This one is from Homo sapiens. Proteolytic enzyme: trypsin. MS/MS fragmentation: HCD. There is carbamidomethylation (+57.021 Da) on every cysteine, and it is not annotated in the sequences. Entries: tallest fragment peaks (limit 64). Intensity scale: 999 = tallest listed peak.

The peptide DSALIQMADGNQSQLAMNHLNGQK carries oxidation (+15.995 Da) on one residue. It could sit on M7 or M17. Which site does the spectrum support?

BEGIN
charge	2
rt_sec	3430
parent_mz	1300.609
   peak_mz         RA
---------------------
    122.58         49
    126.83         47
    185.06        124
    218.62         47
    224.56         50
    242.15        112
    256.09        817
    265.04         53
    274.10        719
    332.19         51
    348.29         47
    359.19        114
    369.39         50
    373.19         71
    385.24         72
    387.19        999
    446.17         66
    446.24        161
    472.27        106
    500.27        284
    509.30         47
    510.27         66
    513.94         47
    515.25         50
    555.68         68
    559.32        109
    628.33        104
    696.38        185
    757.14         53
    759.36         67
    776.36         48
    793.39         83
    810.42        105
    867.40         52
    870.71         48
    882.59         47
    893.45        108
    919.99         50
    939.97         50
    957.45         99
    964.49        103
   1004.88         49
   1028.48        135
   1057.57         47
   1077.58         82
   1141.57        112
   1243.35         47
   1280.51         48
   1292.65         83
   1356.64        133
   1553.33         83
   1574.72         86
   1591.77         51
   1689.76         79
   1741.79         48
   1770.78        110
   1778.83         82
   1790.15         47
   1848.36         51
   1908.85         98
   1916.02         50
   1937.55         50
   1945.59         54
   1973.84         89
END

Fits M17, not M7: y9 at 1028.48, y10 at 1141.57 and y12 at 1356.64. With the modification at M17, the peptide reads DSALIQMADGNQSQLAM[Oxidation]NHLNGQK.

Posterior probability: 0.99
Annotation: b2-H2O (185.06), int(IQ) (242.15), b3-H2O (256.09), b3 (274.10), y3 (332.19), a4 (359.19), int(IQM) (373.19), int(SALI) (385.24), b4 (387.19), int(QMAD) (446.17), y4 (446.24), a5 (472.27), b5 (500.27), y5 (559.32), b6 (628.33), y6 (696.38), b7 (759.36), y7-NH3 (793.39), y7 (810.42), y8-CH4SO (893.45), y8 (957.45), y9-CH4SO (964.49), y9 (1028.48), y10-CH4SO (1077.58), y10 (1141.57), y12 (1356.64)